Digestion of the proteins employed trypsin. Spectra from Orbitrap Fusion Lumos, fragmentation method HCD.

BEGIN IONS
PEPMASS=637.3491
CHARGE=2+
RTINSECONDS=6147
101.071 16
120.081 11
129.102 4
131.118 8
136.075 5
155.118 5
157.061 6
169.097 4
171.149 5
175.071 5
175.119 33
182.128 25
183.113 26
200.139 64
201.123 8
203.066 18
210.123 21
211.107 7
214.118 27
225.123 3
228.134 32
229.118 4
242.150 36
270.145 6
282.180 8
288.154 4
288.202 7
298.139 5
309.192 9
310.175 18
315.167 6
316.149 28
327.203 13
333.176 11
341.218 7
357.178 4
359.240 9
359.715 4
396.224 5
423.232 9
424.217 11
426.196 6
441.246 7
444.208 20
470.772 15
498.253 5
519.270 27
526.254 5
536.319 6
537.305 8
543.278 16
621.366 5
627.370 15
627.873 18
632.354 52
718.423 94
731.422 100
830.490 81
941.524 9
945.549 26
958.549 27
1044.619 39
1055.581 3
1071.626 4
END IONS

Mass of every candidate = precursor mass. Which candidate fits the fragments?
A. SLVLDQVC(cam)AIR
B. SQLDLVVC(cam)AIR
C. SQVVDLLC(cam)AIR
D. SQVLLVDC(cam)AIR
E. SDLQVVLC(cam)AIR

E, peptide SDLQVVLC(cam)AIR.

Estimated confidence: near certain, 99%
Identified fragments: 175.119 y1 | 288.202 y2 | 359.240 y3 | 519.270 y4 | 632.354 y5 | 731.422 y6 | 830.490 y7 | 958.549 y8 | 1071.626 y9 | 536.319 y9^2 | 203.066 b2 | 316.149 b3 | 444.208 b4 | 543.278 b5 | 941.524 y8-17 | 298.139 b3-18 | 426.196 b4-18 | 526.254 b5-17 | 175.071 a2 | 288.154 a3 | 200.139 int(QV-28) | 201.123 int(DL-28) | 228.134 int(QV) | 229.118 int(DL) | 242.150 int(LQ) | 327.203 int(QVV) | 341.218 int(LQV) | 357.178 int(DLQ) | 101.071 Imm-Q